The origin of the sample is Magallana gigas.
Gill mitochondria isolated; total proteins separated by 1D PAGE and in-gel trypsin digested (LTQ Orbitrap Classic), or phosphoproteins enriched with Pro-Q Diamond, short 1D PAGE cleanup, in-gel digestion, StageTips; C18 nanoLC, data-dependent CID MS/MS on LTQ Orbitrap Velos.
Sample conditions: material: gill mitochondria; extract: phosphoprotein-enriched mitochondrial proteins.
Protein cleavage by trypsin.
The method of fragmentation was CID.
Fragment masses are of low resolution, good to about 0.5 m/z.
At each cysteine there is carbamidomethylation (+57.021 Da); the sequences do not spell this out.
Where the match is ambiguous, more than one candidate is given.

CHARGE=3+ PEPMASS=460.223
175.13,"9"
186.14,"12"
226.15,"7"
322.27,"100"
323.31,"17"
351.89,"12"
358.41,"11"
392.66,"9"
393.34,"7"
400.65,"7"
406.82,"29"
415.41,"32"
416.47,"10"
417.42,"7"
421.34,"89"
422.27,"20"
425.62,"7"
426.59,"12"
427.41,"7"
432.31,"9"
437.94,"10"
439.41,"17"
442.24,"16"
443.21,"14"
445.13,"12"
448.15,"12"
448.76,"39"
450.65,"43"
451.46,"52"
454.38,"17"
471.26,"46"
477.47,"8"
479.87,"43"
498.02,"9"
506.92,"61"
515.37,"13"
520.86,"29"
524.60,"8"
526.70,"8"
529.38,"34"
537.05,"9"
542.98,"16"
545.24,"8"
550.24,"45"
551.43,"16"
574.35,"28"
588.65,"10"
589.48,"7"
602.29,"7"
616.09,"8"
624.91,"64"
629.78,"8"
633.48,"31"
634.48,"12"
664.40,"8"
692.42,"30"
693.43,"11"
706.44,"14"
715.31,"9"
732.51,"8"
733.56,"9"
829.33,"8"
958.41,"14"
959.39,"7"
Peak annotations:
y1 175.13
y2 322.27
b5++ 358.41
b6++ 415.41
y3 421.34
y3 isotope 422.27
y6++ 425.62
parent-H2O+++ 454.38
b7++ 479.87
b4 or b8++ 529.38
y4 550.24
y4 isotope 551.43
y9++ 633.48
y5 664.40
b5 715.31
b6 829.33
b7 958.41
b7 isotope 959.39
Matches:
1) IYHDWNEVFR - 0.99
Molecular formula: C65H87N17O17
Monoisotopic mass: 1377.6466 Da
Share of listed intensity explained: 39%
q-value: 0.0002
Precursor neutral mass: 1377.647 Da
Residues the ladder does not order: Y2-D4